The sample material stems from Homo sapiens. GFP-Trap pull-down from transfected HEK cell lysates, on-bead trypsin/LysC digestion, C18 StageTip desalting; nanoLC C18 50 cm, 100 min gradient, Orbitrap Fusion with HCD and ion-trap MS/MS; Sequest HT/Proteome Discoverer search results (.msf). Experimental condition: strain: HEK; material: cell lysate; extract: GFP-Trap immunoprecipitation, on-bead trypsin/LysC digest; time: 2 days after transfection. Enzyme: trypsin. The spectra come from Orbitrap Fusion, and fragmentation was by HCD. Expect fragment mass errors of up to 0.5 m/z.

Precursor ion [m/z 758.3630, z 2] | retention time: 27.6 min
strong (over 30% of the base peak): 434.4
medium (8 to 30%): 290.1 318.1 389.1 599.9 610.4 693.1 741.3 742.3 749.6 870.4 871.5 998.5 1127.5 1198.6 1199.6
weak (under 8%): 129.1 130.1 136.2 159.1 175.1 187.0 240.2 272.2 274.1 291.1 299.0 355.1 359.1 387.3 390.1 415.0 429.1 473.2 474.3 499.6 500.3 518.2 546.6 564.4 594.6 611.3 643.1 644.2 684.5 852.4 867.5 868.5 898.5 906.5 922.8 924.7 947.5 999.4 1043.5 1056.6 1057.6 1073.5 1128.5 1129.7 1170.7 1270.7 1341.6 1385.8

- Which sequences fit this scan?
  1. MWAEKEMHNLAR (confidence 99%)

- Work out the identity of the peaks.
  175.1 = y1+, 359.1 = y3+, 473.2 = y4+, 610.4 = y5+, 741.3 = y6+, 870.4 = y7+, 998.5 = y8+, 1127.5 = y9+, 564.4 = y9++, 1198.6 = y10+, 599.9 = y10++, 693.1 = y11++, 318.1 = b2+, 389.1 = b3+, 518.2 = b4+, 906.5 = b7+, 1043.5 = b8+, 1341.6 = b11+, 852.4 = y7-H2O+, 290.1 = a2+, 749.6 = precursor-H2O++, 159.1 = immonium W, 390.1 = b3+ iso1, 611.3 = y5+ iso1, 742.3 = y6+ iso1, 871.5 = y7+ iso1, 999.4 = y8+ iso1, 1128.5 = y9+ iso1, 1199.6 = y10+ iso1

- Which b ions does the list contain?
  b2, b3, b4, b7, b8 and b11.

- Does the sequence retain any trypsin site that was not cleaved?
  Cleavage did not occur after K5; the total is 1.

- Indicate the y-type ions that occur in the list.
  y1, y3, y4, y5, y6, y7, y8, y9, y10 and y11.